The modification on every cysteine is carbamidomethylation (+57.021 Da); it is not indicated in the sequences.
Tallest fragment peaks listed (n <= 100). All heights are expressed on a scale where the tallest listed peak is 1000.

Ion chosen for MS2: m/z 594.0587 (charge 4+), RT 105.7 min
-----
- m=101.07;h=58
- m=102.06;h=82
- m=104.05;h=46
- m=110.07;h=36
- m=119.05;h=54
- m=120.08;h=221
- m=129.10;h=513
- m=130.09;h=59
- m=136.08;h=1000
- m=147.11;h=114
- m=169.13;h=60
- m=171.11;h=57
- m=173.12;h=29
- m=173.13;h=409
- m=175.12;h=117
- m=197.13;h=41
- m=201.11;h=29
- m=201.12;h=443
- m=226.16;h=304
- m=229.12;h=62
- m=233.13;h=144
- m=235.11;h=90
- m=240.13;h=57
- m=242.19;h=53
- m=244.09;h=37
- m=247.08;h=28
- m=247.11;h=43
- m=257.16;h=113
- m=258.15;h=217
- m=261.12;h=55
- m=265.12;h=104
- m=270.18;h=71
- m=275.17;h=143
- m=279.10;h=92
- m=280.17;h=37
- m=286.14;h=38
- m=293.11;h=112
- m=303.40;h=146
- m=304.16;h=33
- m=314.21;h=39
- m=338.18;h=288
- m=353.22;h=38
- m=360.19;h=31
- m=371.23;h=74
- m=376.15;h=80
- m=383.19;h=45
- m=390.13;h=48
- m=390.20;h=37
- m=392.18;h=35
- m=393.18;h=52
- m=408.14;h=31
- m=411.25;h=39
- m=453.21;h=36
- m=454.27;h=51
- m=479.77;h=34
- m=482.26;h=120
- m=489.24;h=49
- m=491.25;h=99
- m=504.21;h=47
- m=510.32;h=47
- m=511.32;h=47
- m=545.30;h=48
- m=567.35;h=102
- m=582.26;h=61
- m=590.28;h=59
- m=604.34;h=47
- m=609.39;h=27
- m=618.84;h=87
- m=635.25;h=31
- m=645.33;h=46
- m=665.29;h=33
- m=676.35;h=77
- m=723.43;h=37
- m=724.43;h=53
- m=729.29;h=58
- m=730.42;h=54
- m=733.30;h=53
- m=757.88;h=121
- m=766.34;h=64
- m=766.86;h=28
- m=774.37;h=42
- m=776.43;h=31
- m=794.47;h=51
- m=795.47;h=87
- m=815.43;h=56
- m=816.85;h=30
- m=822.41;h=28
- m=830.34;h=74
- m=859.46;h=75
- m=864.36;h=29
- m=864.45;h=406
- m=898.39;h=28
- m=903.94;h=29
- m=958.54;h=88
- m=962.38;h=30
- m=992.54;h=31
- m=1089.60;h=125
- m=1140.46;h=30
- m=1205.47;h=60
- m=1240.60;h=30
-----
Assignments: 147.11 = y(1) +K, 275.17 = y(2) +Q, 390.20 = y(3) +D, 491.25 = y(4) +T, 604.34 = y(5) +L, 864.45 = y(7) +PY, 992.54 = y(8) +K, 1089.60 = y(9) +P, 545.30 = y(9)++, 618.84 = y(10)++ +F, 676.35 = y(11)++ +D, 757.88 = y(12)++ +Y, 822.41 = y(13)++ +E, 903.94 = y(14)++ +Y, 242.19 = b(2) +IK, 371.23 = b(3) +E, 567.35 = b(5) +PV, 730.42 = b(6) +Y, 859.46 = b(7) +E, 129.10 = y(1)-H2O, 130.09 = y(1)-NH3, 257.16 = y(2)-H2O, 258.15 = y(2)-NH3, 353.22 = b(3)-H2O, 360.19 = PVY internal, 390.13 = EYD-H2O internal, 392.18 = VYE internal, 408.14 = EYD internal, 454.27 = KEPV internal, 489.24 = EPVY internal, 590.28 = PYLTD internal, 101.07 = imm. Q, 102.06 = imm. E, 120.08 = imm. F, 136.08 = imm. Y
Peptide: IKEPVYEYDFPKPYLTDQK (99%)
Monoisotopic mass: 2372.1940 Da
Explained intensity: 48%
Protein match: Large ribosomal subunit protein mL38 (mRpL38, Q9VY48)
Residues: 323-341
Species: Drosophila melanogaster
Residues whose order the peaks leave open: I1-K2, P4-V5, P13-Y14

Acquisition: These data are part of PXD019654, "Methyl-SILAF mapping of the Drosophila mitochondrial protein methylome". Origin (species): Drosophila melanogaster. For digestion, trypsin was used. Fragmentation was carried out by HCD.